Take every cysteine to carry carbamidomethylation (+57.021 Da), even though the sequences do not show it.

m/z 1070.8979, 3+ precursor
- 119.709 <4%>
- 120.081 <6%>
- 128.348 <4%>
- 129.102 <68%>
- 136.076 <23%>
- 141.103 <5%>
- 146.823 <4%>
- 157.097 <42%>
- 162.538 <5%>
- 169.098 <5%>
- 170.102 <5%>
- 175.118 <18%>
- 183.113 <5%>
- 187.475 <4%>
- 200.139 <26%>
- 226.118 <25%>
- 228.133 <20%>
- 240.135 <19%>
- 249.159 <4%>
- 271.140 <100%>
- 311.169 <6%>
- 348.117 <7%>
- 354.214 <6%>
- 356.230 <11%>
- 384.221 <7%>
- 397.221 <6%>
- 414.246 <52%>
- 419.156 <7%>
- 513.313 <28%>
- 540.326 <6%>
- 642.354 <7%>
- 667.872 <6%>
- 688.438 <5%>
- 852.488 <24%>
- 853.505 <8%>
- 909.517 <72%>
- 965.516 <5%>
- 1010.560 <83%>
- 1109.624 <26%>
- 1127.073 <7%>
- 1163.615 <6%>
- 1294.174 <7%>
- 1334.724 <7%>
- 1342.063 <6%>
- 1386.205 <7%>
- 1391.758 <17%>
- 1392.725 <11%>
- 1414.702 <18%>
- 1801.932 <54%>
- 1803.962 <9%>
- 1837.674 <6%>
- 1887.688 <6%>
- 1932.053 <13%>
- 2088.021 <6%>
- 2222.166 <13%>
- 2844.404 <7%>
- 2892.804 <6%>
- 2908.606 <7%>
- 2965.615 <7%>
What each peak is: 175.118 is y1, 414.246 is y4, 513.313 is y5, 642.354 is y6, 852.488 is y8, 909.517 is y9, 1010.560 is y10, 1109.624 is y11, 1334.724 is y13, 667.872 is y13^2, 1391.758 is y14, 2222.166 is y21, 157.097 is b2, 271.140 is b3, 384.221 is b4, 397.221 is y4-NH3, 1801.932 is b18-H2O, 129.102 is a2, 356.230 is a4, 141.103 is PA-CO internal, 169.098 is PA internal, 200.139 is NI-CO internal, 226.118 is PQ internal, 228.133 is NI internal, 240.135 is PAA internal, 136.076 is imm Y
Top hit: GVNIGGAGSYIYEKPLAEGPQVTGPIEVPAAR (prob. 90%)
Calculated monoisotopic mass: 3209.6721 Da
Bond coverage: 14 of 31
From protein: Cysteine-rich protein 2 (CRIP2, P52943)
Species: Homo sapiens
Precursor neutral mass: 3209.672 Da
Order not fixed by the main ion series: G1-V2, G5-I11, Y12-E18, P20-Q21, P25-I26, P29-A31

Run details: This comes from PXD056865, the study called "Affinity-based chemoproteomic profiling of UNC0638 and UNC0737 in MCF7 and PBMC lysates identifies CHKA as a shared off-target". The sample originates from Homo sapiens. Sample conditions: strain: MCF7; material: whole cell lysate; extract: affinity pull-down on immobilised UNC0965 (biotinylated UNC0638). The digestion used trypsin. Measured on Q Exactive. These are deconvoluted peaks, so an ion of higher charge, the precursor included, can appear at its 1+ m/z.